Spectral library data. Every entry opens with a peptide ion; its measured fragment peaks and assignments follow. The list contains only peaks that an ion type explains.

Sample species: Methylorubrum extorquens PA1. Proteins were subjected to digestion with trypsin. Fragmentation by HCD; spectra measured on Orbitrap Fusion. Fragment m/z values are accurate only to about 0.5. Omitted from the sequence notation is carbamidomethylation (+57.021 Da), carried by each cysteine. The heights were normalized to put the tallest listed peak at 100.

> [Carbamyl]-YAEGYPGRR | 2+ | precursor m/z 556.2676
136.07 44 imm. Y
175.23 80 y1
179.13 25 a1
206.99 89 b1
278.15 26 b2
353.11 100 y6 2+
407.13 23 b3
468.24 62 y4-NH3
485.34 26 y4
688.36 47 y6-NH3
705.38 30 y6
937.41 21 b8
ID confidence: 90%